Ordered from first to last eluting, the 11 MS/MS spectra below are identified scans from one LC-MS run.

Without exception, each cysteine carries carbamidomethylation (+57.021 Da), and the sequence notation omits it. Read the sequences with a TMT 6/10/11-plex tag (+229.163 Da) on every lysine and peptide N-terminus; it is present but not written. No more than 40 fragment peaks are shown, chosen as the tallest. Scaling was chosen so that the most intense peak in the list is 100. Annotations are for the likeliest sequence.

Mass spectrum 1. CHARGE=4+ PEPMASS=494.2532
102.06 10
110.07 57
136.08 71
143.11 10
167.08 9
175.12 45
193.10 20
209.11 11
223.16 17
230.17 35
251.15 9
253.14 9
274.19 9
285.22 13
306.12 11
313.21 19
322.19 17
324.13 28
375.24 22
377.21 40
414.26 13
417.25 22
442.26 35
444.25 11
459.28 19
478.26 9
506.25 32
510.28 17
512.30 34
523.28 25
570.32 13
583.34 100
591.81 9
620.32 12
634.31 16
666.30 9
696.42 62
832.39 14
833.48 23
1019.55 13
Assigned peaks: y1 = 175.12, y2 = 274.19, y3 = 375.24, y4 = 512.30, y5 = 583.34, y6 = 696.42, y7 = 833.48, y7²⁺ = 417.25, y9 = 1019.55, y9²⁺ = 510.28, y10²⁺ = 591.81, y11²⁺ = 620.32, b1 = 377.21, b2 = 506.25, b3 = 634.31, b2-CH4SO = 442.26, b3-CH4SO = 570.32, a2 = 478.26, AH internal = 209.11, HI-CO internal = 223.16, HI internal = 251.15, GEH-H2O internal = 306.12, HIA internal = 322.19, GEH internal = 324.13, immonium E = 102.06, immonium H = 110.07, immonium Y = 136.08, whole tag = 230.17
Peptide call: M[Oxidation]EQTGYGEHIAHTVR (99%)
Monoisotopic mass: 1972.9628 Da
Share of listed intensity explained: 82%
Observed mass: 1972.984 Da
Order not fixed by the main ion series: G7-E8

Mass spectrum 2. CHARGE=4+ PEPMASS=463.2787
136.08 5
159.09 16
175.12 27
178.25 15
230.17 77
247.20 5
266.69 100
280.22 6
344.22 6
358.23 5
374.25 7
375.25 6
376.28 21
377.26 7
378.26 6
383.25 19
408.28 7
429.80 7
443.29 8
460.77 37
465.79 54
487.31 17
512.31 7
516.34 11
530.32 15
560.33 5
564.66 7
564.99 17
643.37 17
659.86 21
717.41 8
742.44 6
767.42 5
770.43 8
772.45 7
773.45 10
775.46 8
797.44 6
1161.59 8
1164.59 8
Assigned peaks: y1 = 175.12, y2²⁺ = 266.69, y5²⁺ = 460.77, y7 = 1164.59, b3²⁺ = 408.28, b4²⁺ = 465.79, b7²⁺ = 659.86, y4-NH3 = 717.41, SDK internal = 560.33, immonium W = 159.09, whole tag = 230.17
Peptide call: KVEDWSDKR (99%)
Monoisotopic mass: 1849.0666 Da
Share of listed intensity explained: 57%
Observed mass: 1849.086 Da
Order not fixed by the main ion series: K1-V2, W5-D7

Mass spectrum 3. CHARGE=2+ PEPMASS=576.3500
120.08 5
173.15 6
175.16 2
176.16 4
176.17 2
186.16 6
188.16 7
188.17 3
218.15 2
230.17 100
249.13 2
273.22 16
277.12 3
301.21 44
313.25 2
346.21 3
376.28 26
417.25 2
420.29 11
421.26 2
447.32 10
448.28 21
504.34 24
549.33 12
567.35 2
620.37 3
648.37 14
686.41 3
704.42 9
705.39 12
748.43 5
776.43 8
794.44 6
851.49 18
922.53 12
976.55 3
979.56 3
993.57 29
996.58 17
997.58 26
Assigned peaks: y1 = 376.28, y2 = 447.32, y3 = 504.34, y5 = 704.42, y6 = 851.49, b1 = 301.21, b2 = 448.28, b4 = 648.37, b5 = 705.39, b6 = 776.43, y5-H2O = 686.41, a1 = 273.22, a2 = 420.29, a3 = 549.33, a4 = 620.37, a6 = 748.43, prec-H2O²⁺ = 567.35, FE-CO internal = 249.13, FE internal = 277.12, immonium F = 120.08, whole tag = 230.17
Peptide call: AFEAGAK (98%)
Monoisotopic mass: 1150.6752 Da
Share of listed intensity explained: 72%
Observed mass: 1150.685 Da
Order not fixed by the main ion series: E3-A4

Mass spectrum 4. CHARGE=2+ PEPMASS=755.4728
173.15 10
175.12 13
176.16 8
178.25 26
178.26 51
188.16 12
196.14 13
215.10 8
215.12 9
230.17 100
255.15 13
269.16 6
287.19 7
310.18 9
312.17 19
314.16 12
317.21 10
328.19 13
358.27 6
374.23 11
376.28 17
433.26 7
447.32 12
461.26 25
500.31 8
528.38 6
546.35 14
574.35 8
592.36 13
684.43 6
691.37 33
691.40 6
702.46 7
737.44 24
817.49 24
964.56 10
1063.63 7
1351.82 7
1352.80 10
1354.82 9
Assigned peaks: y1 = 376.28, y2 = 447.32, b2 = 702.46, b3 = 817.49, b4 = 964.56, b5 = 1063.63, y1-H2O = 358.27, y3-H2O = 528.38, whole tag = 230.17
Peptide call: KDDFVAK (90%)
Monoisotopic mass: 1508.9171 Da
Share of listed intensity explained: 31%
Observed mass: 1508.931 Da
Order not fixed by the main ion series: K1-D2

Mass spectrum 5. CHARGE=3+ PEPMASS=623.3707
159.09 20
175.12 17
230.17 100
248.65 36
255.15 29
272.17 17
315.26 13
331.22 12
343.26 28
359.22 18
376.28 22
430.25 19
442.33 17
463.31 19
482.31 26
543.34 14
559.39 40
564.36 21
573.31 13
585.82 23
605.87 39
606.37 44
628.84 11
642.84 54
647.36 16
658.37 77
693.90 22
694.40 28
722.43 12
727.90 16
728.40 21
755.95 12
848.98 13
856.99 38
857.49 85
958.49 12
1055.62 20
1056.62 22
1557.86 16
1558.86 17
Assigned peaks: y1 = 175.12, y2 = 272.17, y4 = 482.31, y8²⁺ = 605.87, b1 = 359.22, b2 = 430.25, b3 = 543.34, b4 = 658.37, b6 = 958.49, b8²⁺ = 693.90, y2-NH3 = 255.15, a1 = 331.22, immonium W = 159.09, whole tag = 230.17, y8²⁺ M+1 = 606.37, b8²⁺ M+1 = 694.40
Peptide call: EALDWNAKPIPR (99%)
Monoisotopic mass: 1867.0722 Da
Share of listed intensity explained: 46%
Observed mass: 1867.090 Da
Order not fixed by the main ion series: W5-N6, A7-K8, P9-I10

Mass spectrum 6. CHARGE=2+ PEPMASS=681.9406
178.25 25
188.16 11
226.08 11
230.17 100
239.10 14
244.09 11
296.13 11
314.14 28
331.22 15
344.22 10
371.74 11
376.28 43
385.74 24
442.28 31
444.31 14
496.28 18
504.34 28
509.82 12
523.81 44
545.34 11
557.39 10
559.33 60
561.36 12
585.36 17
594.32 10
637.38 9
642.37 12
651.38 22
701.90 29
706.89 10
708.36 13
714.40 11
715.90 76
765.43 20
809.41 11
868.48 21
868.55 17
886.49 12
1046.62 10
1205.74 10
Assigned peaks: y1 = 376.28, b1 = 331.22, b2 = 444.31, b3 = 557.39, y4-H2O²⁺ = 344.22, whole tag = 230.17
Peptide call: TILTLSEK (90%)
Monoisotopic mass: 1361.8536 Da
Share of listed intensity explained: 22%
Observed mass: 1361.867 Da
Order not fixed by the main ion series: T4-E7

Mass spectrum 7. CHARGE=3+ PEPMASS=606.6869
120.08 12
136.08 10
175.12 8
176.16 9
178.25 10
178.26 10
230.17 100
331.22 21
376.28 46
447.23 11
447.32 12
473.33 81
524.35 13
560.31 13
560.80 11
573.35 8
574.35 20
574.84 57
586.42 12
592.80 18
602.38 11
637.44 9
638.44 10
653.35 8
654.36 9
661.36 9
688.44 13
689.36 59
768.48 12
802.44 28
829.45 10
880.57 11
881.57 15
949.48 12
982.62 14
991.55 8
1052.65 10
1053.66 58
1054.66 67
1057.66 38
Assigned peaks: y1 = 376.28, y2 = 473.33, y3 = 586.42, b2 = 447.23, b3 = 560.31, b4 = 689.36, b5 = 802.44, b6 = 949.48, a4 = 661.36, whole tag = 230.17
Peptide call: GCIELM[Oxidation]PSVLPK (99%)
Monoisotopic mass: 1817.0197 Da
Share of listed intensity explained: 41%
Observed mass: 1817.039 Da
Order not fixed by the main ion series: G1-C2, P7-V9

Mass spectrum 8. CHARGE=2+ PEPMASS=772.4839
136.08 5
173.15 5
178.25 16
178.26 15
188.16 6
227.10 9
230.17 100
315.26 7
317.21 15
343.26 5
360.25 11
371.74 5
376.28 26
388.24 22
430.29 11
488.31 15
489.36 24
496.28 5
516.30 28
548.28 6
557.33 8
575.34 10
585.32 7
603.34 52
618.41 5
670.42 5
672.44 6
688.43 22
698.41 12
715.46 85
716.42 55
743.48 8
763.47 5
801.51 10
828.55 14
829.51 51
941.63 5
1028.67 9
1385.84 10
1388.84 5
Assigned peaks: y1 = 376.28, y2 = 489.36, y3 = 618.41, y4 = 715.46, y5 = 828.55, y6 = 941.63, y7 = 1028.67, b1 = 317.21, b2 = 388.24, b3 = 516.30, b4 = 603.34, b5 = 716.42, b6 = 829.51, b4-H2O = 585.32, b5-H2O = 698.41, a2 = 360.25, a3 = 488.31, a4 = 575.34, a5 = 688.43, a6 = 801.51, prec-H2O²⁺ = 763.47, PE internal = 227.10, whole tag = 230.17
Peptide call: SAQSLLPELK (99%)
Monoisotopic mass: 1542.9387 Da
Share of listed intensity explained: 82%
Observed mass: 1542.953 Da
Order not fixed by the main ion series: none

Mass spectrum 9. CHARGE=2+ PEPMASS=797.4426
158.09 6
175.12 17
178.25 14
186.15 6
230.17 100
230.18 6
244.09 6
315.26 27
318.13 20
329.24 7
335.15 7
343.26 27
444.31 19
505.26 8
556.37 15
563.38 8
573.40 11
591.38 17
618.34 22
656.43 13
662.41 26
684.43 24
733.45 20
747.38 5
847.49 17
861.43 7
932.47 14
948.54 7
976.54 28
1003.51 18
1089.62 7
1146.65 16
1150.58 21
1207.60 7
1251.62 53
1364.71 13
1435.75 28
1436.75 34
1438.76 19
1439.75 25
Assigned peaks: y1 = 175.12, y2 = 335.15, y4 = 505.26, y5 = 618.34, y6 = 747.38, y7 = 861.43, y8 = 932.47, y9 = 1003.51, y10 = 1150.58, y11 = 1251.62, b1 = 343.26, b2 = 444.31, b3 = 591.38, b4 = 662.41, b5 = 733.45, b6 = 847.49, b7 = 976.54, b8 = 1089.62, b9 = 1146.65, y1-NH3 = 158.09, y2-NH3 = 318.13, a1 = 315.26, a3 = 563.38, a7 = 948.54, NE internal = 244.09, whole tag = 230.17
Peptide call: ITFAANELGICR (99%)
Monoisotopic mass: 1592.8548 Da
Share of listed intensity explained: 70%
Observed mass: 1592.871 Da
Order not fixed by the main ion series: none

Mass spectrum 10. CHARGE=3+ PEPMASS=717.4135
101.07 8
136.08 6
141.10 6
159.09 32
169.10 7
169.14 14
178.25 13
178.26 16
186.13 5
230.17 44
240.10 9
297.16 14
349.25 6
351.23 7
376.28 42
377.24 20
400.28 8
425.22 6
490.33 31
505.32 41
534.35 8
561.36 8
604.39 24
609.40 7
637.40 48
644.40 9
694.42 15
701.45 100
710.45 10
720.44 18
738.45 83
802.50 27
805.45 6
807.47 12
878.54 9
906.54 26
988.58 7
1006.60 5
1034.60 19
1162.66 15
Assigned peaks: y1 = 376.28, y2 = 505.32, y3 = 604.39, y4 = 701.45, y4²⁺ = 351.23, y5 = 802.50, y6 = 988.58, b1 = 377.24, b2 = 490.33, b3 = 637.40, b4 = 738.45, b6 = 906.54, b7 = 1034.60, b8 = 1162.66, b4-H2O = 720.44, a1 = 349.25, a3 = 609.40, a4 = 710.45, a6 = 878.54, a7 = 1006.60, PA-CO internal = 141.10, PA internal = 169.10, PAQ internal = 297.16, PAQQ internal = 425.22, immonium Q = 101.07, immonium W = 159.09, whole tag = 230.17
Peptide call: FLFTPAQQWTPVEK (99%)
Monoisotopic mass: 2149.1978 Da
Share of listed intensity explained: 84%
Observed mass: 2149.219 Da
Order not fixed by the main ion series: P5-A6

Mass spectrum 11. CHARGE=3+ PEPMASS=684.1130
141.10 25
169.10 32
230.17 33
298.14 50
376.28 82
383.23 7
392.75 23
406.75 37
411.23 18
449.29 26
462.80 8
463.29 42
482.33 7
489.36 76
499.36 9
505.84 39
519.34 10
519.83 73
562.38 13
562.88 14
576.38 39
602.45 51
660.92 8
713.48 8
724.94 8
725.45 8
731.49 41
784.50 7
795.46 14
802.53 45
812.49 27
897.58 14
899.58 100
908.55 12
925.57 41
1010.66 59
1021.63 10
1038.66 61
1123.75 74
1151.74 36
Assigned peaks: y1 = 376.28, y2 = 489.36, y3 = 602.45, y4 = 731.49, y5 = 802.53, y6 = 899.58, b2 = 499.36, b5 = 812.49, b5²⁺ = 406.75, b6 = 925.57, b6²⁺ = 463.29, b7 = 1038.66, b7²⁺ = 519.83, b8 = 1151.74, b8²⁺ = 576.38, b11²⁺ = 724.94, y4-H2O = 713.48, b2-NH3 = 482.33, b5-NH3 = 795.46, b6-NH3 = 908.55, b7-NH3 = 1021.63, a5 = 784.50, a6 = 897.58, a7 = 1010.66, a8 = 1123.75, PA-CO internal = 141.10, PA internal = 169.10, PAE internal = 298.14, LPAE internal = 411.23, whole tag = 230.17, b11²⁺ M+1 = 725.45
Peptide call: IRPSELLLPAELLK (99%)
Monoisotopic mass: 2049.2967 Da
Share of listed intensity explained: 89%
Observed mass: 2049.317 Da
Order not fixed by the main ion series: I1-R2, P3-E5

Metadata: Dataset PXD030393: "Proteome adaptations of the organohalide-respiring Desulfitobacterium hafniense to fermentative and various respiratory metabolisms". Material from Desulfitobacterium hafniense DCB-2 was analysed. Desulfitobacterium hafniense strain DCB-2 was grown in six conditions (pyruvate fermentation and five respiratory combinations of electron donors: pyruvate, lactate, H2; and acceptors: fumarate, the organohalide 3-chloro-4-hydroxyphenylacetate) to identify proteins linked to each energy metabolism. Triplicate cultures (18 samples) were split over two TMT10plex sets with a pooled bridge channel, each set fractionated into 12 OFF-Gel fractions. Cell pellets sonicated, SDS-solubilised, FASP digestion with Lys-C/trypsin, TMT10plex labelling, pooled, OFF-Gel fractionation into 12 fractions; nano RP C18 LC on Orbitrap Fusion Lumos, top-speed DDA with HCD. The sample: strain: DCB-2; material: cells; extract: OFF-Gel peptide fraction; fraction: 07. The digesting enzyme was trypsin. Instrument: Orbitrap Fusion Lumos, HCD.